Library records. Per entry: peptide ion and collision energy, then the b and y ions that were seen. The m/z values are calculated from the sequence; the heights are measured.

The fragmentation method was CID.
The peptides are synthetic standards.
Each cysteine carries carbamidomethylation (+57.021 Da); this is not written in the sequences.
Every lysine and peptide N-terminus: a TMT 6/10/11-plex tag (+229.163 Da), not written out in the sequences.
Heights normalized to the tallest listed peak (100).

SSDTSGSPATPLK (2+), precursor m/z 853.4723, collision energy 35
317.202	4	b1
376.276	38	y1
404.234	4	b2
489.360	4	y2
519.261	73	b3
586.413	100	y3
620.309	9	b4
687.460	25	y4
707.341	13	b5
758.497	5	y5
764.362	17	b6
855.550	3	y6
942.582	7	y7
948.447	1	b8
999.604	12	y8
1019.484	17	b9
1086.636	11	y9
1120.532	37	b10
1187.683	40	y10
1302.710	5	y11
1330.669	11	b12
1389.742	4	y12

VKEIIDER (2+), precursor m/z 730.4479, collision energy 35
304.162	43	y2
521.357	1	b5 2+
578.871	5	b6 2+
643.392	3	b7 2+
645.357	5	y5
686.497	2	b2
815.539	7	b3
928.623	3	b4
1041.707	3	b5
1131.657	2	y7
1156.734	100	b6
1285.777	8	b7

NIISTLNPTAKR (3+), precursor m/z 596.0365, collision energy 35
175.119	6	y1
302.211	3	y3 2+
344.213	44	b1
401.261	41	y5 2+
457.297	50	b2
458.282	29	y6 2+
514.824	9	y7 2+
532.377	6	y2
565.348	24	y8 2+
570.381	35	b3
608.864	38	y9 2+
657.413	15	b4
665.406	100	y10 2+
704.462	9	y4
721.948	35	y11 2+
758.461	38	b5
801.514	50	y5
806.495	59	b11 2+
871.545	21	b6
915.557	18	y6
985.588	29	b7
1028.641	6	y7
1216.721	6	y9

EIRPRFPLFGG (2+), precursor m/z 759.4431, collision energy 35
280.129	4	y3
359.213	14	b1
441.280	3	b5 2+
472.297	7	b2
490.266	13	y5
514.814	4	b6 2+
523.798	3	y9 2+
563.340	2	b7 2+
580.340	100	y10 2+
619.882	6	b8 2+
628.398	14	b3
637.334	9	y6
693.416	10	b9 2+
721.927	17	b10 2+
725.451	1	b4
881.552	5	b5
890.488	40	y8
1028.620	3	b6
1046.589	2	y9
1159.673	10	y10

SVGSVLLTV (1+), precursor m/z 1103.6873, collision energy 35
317.202	1	b1
416.271	5	b2
473.292	5	b3
560.324	17	b4
631.403	12	y6
659.393	42	b5
772.477	81	b6
787.492	1	y8
885.561	100	b7
986.608	56	b8

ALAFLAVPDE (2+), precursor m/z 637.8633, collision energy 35
263.087	3	y2
360.140	68	y3
459.209	6	y4
485.328	1	b3
530.246	2	y5
745.481	2	b5
816.518	9	b6
915.586	100	b7
1012.639	2	b8

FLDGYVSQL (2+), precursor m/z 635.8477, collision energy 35
260.160	6	y2
347.193	20	y3
377.239	2	b1
446.261	9	y4
490.323	4	b2
605.350	5	b3
609.324	2	y5
662.371	3	b4
666.346	1	y6
781.373	3	y7
825.434	48	b5
894.457	2	y8
924.503	100	b6
1011.535	19	b7
1139.593	3	b8

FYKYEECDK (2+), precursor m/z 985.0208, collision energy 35
376.276	100	y1
377.239	35	b1
491.303	6	y2
530.815	5	b4 2+
540.302	9	b2
651.333	26	y3
659.858	7	b6 2+
715.374	14	y7 2+
780.376	23	y4
797.387	99	b8 2+
897.560	36	b3
909.419	36	y5
1060.623	12	b4
1072.482	18	y6
1189.666	19	b5
1318.708	14	b6
1429.740	7	y7
1478.739	2	b7
1592.803	5	y8
1593.766	69	b8

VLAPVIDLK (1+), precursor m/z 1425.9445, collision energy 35
442.323	12	b2
489.360	47	y2
513.360	29	b3
604.387	15	y3
610.413	4	b4
709.481	23	b5
717.471	15	y4
816.539	1	y5
822.565	23	b6
913.592	100	y6
937.592	90	b7
984.629	37	y7
1050.676	33	b8
1097.713	46	y8

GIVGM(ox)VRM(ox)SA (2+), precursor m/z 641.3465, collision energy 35
287.192	17	b1
290.150	3	y5 2+
324.122	10	y3
363.667	3	y6 2+
400.276	69	b2
441.712	14	y8 2+
479.789	62	b7 2+
480.223	48	y4
498.254	10	y9 2+
499.344	97	b3
553.307	48	b8 2+
556.366	66	b4
579.292	66	y5
596.823	97	b9 2+
703.401	31	b5
726.327	7	y6
783.349	34	y7
802.469	48	b6
882.417	100	y8
958.571	10	b7
995.501	10	y9
1105.606	17	b8

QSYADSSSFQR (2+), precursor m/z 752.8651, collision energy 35
303.178	8	y2
356.175	4	y6 2+
358.229	6	b1
413.688	4	y7 2+
445.261	6	b2
449.207	1	y8 2+
450.246	15	y3
530.738	2	y9 2+
537.278	29	y4
574.254	6	y10 2+
608.324	12	b3
624.310	44	y5
679.361	6	b4
711.342	73	y6
794.388	100	b5
826.369	24	y7
881.420	67	b6
897.406	36	y8
968.452	60	b7
1055.484	80	b8
1060.469	30	y9
1147.501	88	y10
1202.553	42	b9
1330.611	86	b10

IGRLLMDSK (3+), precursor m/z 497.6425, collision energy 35
188.642	1	y1 2+
278.692	11	b3 2+
335.234	2	b4 2+
343.254	4	b1
376.276	8	y1
391.776	5	b5 2+
400.276	3	b2
457.296	7	b6 2+
463.308	90	y2
468.275	1	y6 2+
514.810	100	b7 2+
556.377	1	b3
558.326	4	b8 2+
574.837	9	y8 2+
578.335	27	y3
669.461	27	b4
709.375	14	y4
782.545	1	b5
822.459	3	y5
935.543	3	y6
1028.612	3	b7

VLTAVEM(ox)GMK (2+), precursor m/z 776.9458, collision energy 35
329.239	68	b1
376.276	58	y1
442.323	78	b2
505.764	5	y7 2+
507.316	17	y2
543.370	65	b3
556.288	1	y8 2+
564.338	69	y3
614.407	72	b4
711.373	45	y4
713.476	100	b5
840.416	52	y5
842.518	95	b6
939.484	46	y6
989.554	19	b7
1010.521	48	y7
1046.575	12	b8
1111.569	60	y8
1177.616	20	b9
1224.653	60	y9